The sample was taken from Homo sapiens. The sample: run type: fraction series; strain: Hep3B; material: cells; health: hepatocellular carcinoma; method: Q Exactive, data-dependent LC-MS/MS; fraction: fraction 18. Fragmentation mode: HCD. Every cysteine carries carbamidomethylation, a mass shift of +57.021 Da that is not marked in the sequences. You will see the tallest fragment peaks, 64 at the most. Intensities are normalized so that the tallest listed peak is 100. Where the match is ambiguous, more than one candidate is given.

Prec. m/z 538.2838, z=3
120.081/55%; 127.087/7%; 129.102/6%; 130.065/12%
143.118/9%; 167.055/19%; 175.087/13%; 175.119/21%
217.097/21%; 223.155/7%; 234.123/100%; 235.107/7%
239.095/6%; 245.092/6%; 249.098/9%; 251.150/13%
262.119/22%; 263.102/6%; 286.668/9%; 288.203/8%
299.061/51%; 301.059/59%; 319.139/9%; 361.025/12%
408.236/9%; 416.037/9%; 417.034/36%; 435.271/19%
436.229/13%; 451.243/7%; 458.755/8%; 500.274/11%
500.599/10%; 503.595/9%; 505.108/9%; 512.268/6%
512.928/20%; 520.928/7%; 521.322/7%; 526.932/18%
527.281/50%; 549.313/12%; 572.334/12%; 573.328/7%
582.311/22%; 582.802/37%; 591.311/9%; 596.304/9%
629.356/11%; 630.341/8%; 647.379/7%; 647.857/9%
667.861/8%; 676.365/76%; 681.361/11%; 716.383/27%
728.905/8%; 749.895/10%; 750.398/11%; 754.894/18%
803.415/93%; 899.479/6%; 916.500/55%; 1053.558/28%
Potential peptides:
1) NFGLQHLSSGHFLR	0.99
Calculated mass: 1611.8270 Da
Precursor error: +1.6 ppm
Share of listed intensity explained: 61%
Taxon: Homo sapiens
Stretches of unproven order: none
Ion assignments: 175.12 y1 | 288.20 y2 | 435.27 y3 | 572.33 y4 | 286.67 y4(2+) | 629.36 y5 | 716.38 y6 | 803.42 y7 | 916.50 y8 | 458.76 y8(2+) | 1053.56 y9 | 527.28 y9(2+) | 591.31 y10(2+) | 647.86 y11(2+) | 676.37 y12(2+) | 451.24 y12(3+) | 749.90 y13(2+) | 262.12 b2 | 319.14 b3 | 899.48 y8-17 | 582.31 y10-18(2+) | 582.80 y10-17(2+) | 245.09 b2-17 | 234.12 a2 | 223.16 internal HL-28 | 251.15 internal HL | 436.23 internal GLQH | 120.08 imm. F | 750.40 y13(2+) 13C